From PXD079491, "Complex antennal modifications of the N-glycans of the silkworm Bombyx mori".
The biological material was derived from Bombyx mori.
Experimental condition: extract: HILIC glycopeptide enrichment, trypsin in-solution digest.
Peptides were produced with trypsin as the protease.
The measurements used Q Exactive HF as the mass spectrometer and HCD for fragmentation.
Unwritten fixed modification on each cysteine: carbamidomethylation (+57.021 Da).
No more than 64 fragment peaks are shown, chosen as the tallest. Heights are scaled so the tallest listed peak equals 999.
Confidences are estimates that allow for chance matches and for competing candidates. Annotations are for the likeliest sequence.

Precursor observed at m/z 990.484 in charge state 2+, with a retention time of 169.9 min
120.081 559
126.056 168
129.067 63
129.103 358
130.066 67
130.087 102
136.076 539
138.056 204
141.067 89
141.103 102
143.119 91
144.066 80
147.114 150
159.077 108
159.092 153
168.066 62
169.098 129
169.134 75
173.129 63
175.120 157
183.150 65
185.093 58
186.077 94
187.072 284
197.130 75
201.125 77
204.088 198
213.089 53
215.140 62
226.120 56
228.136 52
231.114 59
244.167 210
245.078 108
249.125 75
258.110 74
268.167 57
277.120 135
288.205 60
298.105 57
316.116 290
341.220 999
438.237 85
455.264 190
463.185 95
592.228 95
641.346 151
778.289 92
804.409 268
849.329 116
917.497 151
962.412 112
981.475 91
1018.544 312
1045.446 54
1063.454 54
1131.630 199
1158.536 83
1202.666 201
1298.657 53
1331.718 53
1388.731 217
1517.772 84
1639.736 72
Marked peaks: [(147.114, "y1"), (244.167, "y2"), (341.220, "y3"), (455.264, "y4"), (641.346, "y5"), (804.409, "y6"), (917.497, "y7"), (1018.544, "y8"), (1131.630, "y9"), (1202.666, "y10"), (1331.718, "y11"), (1388.731, "y12"), (1517.772, "y13"), (187.072, "b2"), (316.116, "b3"), (463.185, "b4"), (592.228, "b5"), (778.289, "b7"), (849.329, "b8"), (962.412, "b9"), (1063.454, "b10"), (1639.736, "b14"), (129.103, "y1-H2O"), (130.087, "y1-NH3"), (438.237, "y4-NH3"), (298.105, "b3-H2O"), (1045.446, "b10-H2O"), (1158.536, "b11-H2O"), (159.077, "a2"), (981.475, "precursor-H2O^2+"), (197.130, "internal LT-H2O"), (215.140, "internal LT"), (245.078, "internal DE"), (249.125, "internal EF-CO"), (258.110, "internal GEA"), (277.120, "internal EF"), (120.081, "immonium F"), (136.076, "immonium Y"), (159.092, "immonium W")]
What it could be:
* ADEFEGEALTLYWNPPK, probability 0.99
Explained intensity: 76%
Bonds covered: 15 of 16
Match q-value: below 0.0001
Observed mass: 1978.953 Da